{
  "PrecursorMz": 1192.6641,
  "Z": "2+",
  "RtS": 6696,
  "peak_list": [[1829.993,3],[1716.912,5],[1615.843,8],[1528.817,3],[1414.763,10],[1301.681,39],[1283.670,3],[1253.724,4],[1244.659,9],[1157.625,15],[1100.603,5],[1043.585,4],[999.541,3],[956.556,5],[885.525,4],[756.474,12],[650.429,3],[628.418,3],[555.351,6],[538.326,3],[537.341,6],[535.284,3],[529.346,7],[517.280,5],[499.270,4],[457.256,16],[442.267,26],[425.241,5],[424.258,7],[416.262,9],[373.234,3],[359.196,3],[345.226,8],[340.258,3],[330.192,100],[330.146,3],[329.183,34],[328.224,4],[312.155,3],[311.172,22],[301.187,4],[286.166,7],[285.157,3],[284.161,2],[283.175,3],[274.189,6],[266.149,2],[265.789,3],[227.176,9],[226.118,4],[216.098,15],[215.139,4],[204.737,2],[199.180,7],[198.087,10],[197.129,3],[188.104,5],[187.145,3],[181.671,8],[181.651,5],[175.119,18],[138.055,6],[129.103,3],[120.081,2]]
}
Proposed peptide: NTILILTSNLGSGGSAEQVLAAVR - 99%
Formula: C102H178N30O35; Mass error: +2.7 ppm; Intensity explained: 65%; Bond coverage: 22 of 23; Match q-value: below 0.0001; From protein: Chaperone protein ClpB (clpB, P9WPD1); Taxon: Mycobacterium tuberculosis; Neutral mass: 2383.314 Da; Stretches of unproven order: N1-T2
Assigned peaks: 175.119 y1+, 187.145 internal TI-CO, 188.104 a2+, 197.129 internal TI-H2O, 198.087 b2-H2O+, 199.180 internal IL-CO, 215.139 internal TI, 216.098 b2+, 227.176 internal IL, 274.189 y2+, 285.157 internal NLG, 301.187 a3+, 311.172 b3-H2O+, 312.155 b3-NH3+, 328.224 internal TIL, 329.183 b3+, 340.258 internal ILI, 345.226 y3+, 416.262 y4+, 424.258 b4-H2O+, 425.241 b4-NH3+, 442.267 b4+, 529.346 y5+, 537.341 b5-H2O+, 538.326 b5-NH3+, 555.351 b5+, 628.418 y6+, 650.429 b6-H2O+, 756.474 y7+, 885.525 y8+, 956.556 y9+, 1043.585 y10+, 1100.603 y11+, 1157.625 y12+, 1244.659 y13+, 1283.670 y14-H2O+, 1301.681 y14+, 1414.763 y15+, 1528.817 y16+, 1615.843 y17+, 1716.912 y18+, 1829.993 y19+

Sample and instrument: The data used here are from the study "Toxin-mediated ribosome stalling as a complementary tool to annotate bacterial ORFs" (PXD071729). The sample comes from Mycobacterium tuberculosis H37Rv. The enzyme used for digestion was trypsin. Instrument: Orbitrap Eclipse.